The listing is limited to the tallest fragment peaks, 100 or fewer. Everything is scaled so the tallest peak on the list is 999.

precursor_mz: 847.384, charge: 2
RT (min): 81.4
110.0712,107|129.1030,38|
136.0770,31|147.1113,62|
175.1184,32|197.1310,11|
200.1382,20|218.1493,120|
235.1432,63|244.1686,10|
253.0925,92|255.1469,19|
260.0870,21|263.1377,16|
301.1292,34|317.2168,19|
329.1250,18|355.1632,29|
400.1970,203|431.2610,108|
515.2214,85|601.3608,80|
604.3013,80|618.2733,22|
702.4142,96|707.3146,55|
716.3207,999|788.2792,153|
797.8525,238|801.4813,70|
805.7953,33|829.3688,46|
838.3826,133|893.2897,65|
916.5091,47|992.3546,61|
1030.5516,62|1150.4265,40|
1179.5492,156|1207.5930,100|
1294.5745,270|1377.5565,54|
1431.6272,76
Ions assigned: 110.0712 imm(H); 129.1030 y1-H2O+; 136.0770 imm(Y); 147.1113 y1+; 200.1382 y2-H2O+; 218.1493 y2+; 235.1432 a2+; 253.0925 internal HD; 263.1377 b2+; 301.1292 internal YH; 317.2168 y3+; 400.1970 b3+; 431.2610 y5+; 515.2214 b4+; 601.3608 y7+; 702.4142 y8+; 707.3146 y14-H2O++; 716.3207 y14++; 797.8525 y15++; 801.4813 y9+; 838.3826 parent-H2O++; 893.2897 b7+; 916.5091 y10+; 992.3546 b8+; 1030.5516 y11+; 1150.4265 b10+; 1179.5492 y12+; 1294.5745 y13+; 1377.5565 b13+; 1431.6272 y14+
Assignment: VYHDC[Methylthio]NDVTGLGGVAK
Confidence in the match: 0.99
Runners-up: none found
PTMs: methylthio (MMTS) blocking on C5
Chemical formula: C71H112N20O24S2
Calculated mass: 1692.7600 Da
Explained intensity: 86%
Taxon: Heligmosomoides polygyrus
Precursor neutral mass: 1692.753 Da
Order not fixed by the main ion series: none

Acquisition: Sample origin: Heligmosomoides polygyrus bakeri. Experimental condition: material: excretory-secretory products; time: L4 stage (6 days post infection). The protease used was trypsin. The experiment used LTQ Orbitrap Elite as its mass spectrometer.